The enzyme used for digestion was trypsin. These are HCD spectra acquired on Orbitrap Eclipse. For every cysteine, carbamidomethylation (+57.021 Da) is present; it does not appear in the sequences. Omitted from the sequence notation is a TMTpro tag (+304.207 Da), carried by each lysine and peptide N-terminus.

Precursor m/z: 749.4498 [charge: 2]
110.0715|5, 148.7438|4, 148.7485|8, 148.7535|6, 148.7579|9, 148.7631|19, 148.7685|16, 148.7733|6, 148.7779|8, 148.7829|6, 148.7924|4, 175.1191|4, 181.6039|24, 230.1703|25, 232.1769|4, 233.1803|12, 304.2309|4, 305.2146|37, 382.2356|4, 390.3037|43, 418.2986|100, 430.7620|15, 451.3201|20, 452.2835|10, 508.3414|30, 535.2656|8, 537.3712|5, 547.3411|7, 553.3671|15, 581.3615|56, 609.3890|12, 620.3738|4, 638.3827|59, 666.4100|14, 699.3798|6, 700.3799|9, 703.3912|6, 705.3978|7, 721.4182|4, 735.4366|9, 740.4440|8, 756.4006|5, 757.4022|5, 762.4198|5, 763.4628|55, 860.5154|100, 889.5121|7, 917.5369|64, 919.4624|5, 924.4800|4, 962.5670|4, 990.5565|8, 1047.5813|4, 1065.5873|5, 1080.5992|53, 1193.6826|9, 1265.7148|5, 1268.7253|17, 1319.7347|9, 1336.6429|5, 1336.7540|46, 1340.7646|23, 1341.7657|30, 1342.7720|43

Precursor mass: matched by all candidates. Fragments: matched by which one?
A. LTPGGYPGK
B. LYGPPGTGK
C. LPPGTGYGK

Answer: B (LYGPPGTGK). b and y ions matched: 6 for A, 17 for B and 6 for C.

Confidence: confident, 99%
Annotation:
- intact tag, 305.2146
- y5++, 382.2356
- a1, 390.3037
- b1, 418.2986
- y6++, 430.7620
- y1, 451.3201
- y2, 508.3414
- a2, 553.3671
- b2, 581.3615
- y3, 609.3890
- b3-H2O, 620.3738
- b3, 638.3827
- y4, 666.4100
- b4, 735.4366
- precursor-H2O++, 740.4440
- y5, 763.4628
- y6, 860.5154
- b6, 889.5121
- y7, 917.5369
- a7, 962.5670
- b7, 990.5565
- b8, 1047.5813
- y8, 1080.5992